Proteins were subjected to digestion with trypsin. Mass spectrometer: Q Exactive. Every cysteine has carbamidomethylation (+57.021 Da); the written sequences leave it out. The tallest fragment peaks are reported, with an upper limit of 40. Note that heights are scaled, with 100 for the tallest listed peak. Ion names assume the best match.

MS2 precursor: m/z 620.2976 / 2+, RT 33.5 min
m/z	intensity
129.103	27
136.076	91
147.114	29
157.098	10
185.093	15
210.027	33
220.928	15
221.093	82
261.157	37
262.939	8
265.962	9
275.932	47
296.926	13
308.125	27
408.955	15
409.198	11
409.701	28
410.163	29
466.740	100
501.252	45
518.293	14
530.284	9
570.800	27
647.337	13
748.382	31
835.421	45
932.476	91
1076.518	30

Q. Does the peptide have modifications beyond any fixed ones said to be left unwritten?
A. No, none to report.

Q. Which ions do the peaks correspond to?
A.
129.103 → y1-H2O
136.076 → imm. Y
147.114 → y1
157.098 → SP-CO internal
185.093 → SP internal
221.093 → b2
261.157 → y2
308.125 → b3
409.701 → y8-NH3(2+)
466.740 → y9(2+)
501.252 → y10-H2O(2+)
518.293 → y5
647.337 → y6
748.382 → y7
835.421 → y8
932.476 → y9
1076.518 → y11

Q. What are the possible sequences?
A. YGSPSTESAVNK, probability 0.99

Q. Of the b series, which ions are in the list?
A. b2 and b3.